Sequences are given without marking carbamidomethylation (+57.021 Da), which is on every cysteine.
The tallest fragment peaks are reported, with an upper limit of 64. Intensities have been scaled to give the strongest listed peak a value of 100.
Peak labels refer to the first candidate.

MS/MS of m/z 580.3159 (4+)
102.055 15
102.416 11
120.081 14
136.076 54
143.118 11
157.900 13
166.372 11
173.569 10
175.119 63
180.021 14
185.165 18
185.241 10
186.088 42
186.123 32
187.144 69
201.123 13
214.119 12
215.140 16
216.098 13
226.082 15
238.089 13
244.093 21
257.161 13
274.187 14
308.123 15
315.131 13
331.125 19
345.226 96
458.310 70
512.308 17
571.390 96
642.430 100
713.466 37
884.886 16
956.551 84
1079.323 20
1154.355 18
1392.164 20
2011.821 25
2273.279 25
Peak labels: 175.119 is y1+ +R; 274.187 is y2+ +V; 345.226 is y3+ +A; 458.310 is y4+ +L; 571.390 is y5+ +L; 642.430 is y6+ +A; 713.466 is y7+ +A; 956.551 is y9+ +NE; 215.140 is b2+ +IT; 257.161 is y2-NH3+; 187.144 is a2+; 186.088 is internal-AN; 186.123 is internal-NV-CO; 214.119 is internal-NV; 216.098 is internal-SGA; 226.082 is internal-NE-H2O; 244.093 is internal-NE; 308.123 is internal-SGY; 315.131 is internal-NEA; 331.125 is internal-SGAD; 102.055 is Imm-E; 136.076 is Imm-Y
Top hit: ITSGYSGADLANVINEAALLAVR, very likely
Precursor mass error: +2.9 ppm
Share of listed intensity explained: 76%
From protein: ATP-dependent zinc metalloprotease FtsH (ftsH, A0A0B7GPU4)
Residues: 404-426
Neutral mass: 2317.234 Da
Residues the ladder does not order: I1-T2, S3-I14, N15-E16

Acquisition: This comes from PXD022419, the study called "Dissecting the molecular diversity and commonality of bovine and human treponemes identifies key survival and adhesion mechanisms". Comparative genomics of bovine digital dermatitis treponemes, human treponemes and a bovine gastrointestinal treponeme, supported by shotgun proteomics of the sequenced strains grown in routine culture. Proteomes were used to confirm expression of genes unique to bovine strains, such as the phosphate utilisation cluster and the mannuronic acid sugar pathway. Recorded for this sample: material: cell pellet. Digestion of the proteins employed trypsin. MS instrument: Q Exactive.